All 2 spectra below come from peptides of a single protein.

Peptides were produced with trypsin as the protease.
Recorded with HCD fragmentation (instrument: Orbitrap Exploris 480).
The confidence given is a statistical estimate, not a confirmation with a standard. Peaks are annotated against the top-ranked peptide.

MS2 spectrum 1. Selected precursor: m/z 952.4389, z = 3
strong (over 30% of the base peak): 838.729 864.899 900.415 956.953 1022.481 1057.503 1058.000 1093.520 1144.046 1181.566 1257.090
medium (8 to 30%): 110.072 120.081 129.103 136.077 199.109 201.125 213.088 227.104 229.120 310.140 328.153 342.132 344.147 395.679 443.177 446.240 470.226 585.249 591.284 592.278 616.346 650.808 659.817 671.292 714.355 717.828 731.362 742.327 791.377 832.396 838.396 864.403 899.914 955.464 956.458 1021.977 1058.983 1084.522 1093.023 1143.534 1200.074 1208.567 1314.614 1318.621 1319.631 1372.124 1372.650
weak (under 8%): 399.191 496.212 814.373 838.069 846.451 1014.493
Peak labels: 446.24 = y4, 616.35 = y6 +AV, 731.36 = y7 +D, 955.46 = y9 +SH, 1084.52 = y10 +E, 1181.57 = y11 +P, 591.28 = y11 2+, 1318.62 = y12 +H, 659.82 = y12 2+, 864.40 = y15 2+ +FFD, 899.91 = y16 2+ +A, 956.46 = y17 2+ +L, 1021.98 = y18 2+ +M, 1093.02 = y20 2+ +AA, 1143.53 = y21 2+ +T, 229.12 = b2 +LD, 344.15 = b3 +D, 671.29 = b6 +PET, 742.33 = b7 +A, 1057.50 = b10 +AML, 714.36 = y7-NH3, 650.81 = y12-H2O 2+, 201.13 = a2, 310.14 = int. PET-H2O, 328.15 = int. PET, 342.13 = int. DPE, 399.19 = int. PETA, 443.18 = int. DPET, 470.23 = int. PETAA, 110.07 = immonium H, 120.08 = immonium F, 900.42 = y16 2+ M+1, 956.95 = y17 2+ M+1, 1022.48 = y18 2+ M+1, 1319.63 = y12 M+1
Putative IDs:
- LDDPETAAMLAFFDHPESHDAVAAER [very high]

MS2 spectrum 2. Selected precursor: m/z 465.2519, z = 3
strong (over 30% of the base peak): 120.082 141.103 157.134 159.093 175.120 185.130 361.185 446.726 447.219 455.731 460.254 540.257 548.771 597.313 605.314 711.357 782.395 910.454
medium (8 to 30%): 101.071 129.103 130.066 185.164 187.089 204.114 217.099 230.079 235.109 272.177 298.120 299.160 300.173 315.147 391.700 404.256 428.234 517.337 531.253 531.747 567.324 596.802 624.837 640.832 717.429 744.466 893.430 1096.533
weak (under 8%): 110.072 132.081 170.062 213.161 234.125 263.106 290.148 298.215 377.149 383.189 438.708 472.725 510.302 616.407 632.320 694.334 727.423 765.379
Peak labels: 175.12 = y1 +R, 290.15 = y2 +D, 361.19 = y3 +A, 460.25 = y4 +V, 597.31 = y5 +H, 299.16 = y5 2+, 711.36 = y6 +N, 782.40 = y7 +A, 391.70 = y7 2+, 910.45 = y8 +Q, 455.73 = y8 2+, 1096.53 = y9 +W, 548.77 = y9 2+, 605.31 = y10 2+ +L, 640.83 = y11 2+ +A, 185.13 = b2 +LA, 298.22 = b3 +L, 694.33 = y6-NH3, 383.19 = y7-NH3 2+, 893.43 = y8-NH3, 446.73 = y8-H2O 2+, 447.22 = y8-NH3 2+, 540.26 = y9-NH3 2+, 596.80 = y10-NH3 2+, 632.32 = y11-NH3 2+, 157.13 = a2, 272.18 = int. LW-CO, 300.17 = int. LW, 315.15 = int. WQ, 428.23 = int. LWQ, 101.07 = immonium Q, 110.07 = immonium H, 159.09 = immonium W
Putative IDs:
- LALWQANHVADR [very high]

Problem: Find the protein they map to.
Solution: Porphobilinogen deaminase (hemC, A0A4P6HNC7, Solidesulfovibrio carbinolicus).

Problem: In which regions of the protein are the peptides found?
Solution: LALWQANHVADR (14-25), LDDPETAAMLAFFDHPESHDAVAAER (206-231).

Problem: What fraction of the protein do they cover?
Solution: Residue count: 38 covered of 311 total (12%).